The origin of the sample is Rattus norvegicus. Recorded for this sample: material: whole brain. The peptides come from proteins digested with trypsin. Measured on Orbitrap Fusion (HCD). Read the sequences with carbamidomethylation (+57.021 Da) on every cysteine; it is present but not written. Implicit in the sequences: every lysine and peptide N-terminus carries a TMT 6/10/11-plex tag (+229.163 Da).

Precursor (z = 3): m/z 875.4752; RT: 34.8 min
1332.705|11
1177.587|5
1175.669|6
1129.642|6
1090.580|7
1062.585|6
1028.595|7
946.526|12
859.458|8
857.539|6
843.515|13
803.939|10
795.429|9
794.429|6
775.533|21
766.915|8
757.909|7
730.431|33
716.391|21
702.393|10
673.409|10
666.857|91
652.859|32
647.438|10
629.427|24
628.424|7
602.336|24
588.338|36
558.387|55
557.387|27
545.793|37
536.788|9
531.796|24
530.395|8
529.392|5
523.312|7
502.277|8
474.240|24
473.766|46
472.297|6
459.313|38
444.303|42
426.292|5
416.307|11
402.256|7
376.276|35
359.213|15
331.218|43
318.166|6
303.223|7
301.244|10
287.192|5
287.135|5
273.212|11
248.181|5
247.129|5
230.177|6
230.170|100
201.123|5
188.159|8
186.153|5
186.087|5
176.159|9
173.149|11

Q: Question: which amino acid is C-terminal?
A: Lysine, i.e. K.

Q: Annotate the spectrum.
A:
ion	m/z
whole tag	230.170
internal TGQ	287.135
a1	331.218
b1	359.213
y1	376.276
y2-CH4SO	459.313
b4^2+	473.766
b2	474.240
b5^2+	502.277
y2	523.312
b6-H2O^2+	536.788
b6^2+	545.793
b7^2+	602.336
b8^2+	666.857
y4-CH4SO	673.409
b9^2+	716.391
y5-CH4SO	730.431
b10-H2O^2+	757.909
b10^2+	766.915
y5	794.429
b11^2+	795.429
y6-CH4SO	843.515
b12^2+	859.458
b4	946.526
y8-CH4SO	1028.595
a6	1062.585
b6	1090.580
y9-CH4SO	1129.642
b8	1332.705

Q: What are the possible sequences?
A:
1. EDKDGSLEVTGQLGDVM[+15.9949]K (very strong, 99%)

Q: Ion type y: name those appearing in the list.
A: y1, y2 and y5.

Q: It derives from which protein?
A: Lon protease homolog, mitochondrial (Lonp1, Q924S5), residues 784 to 801.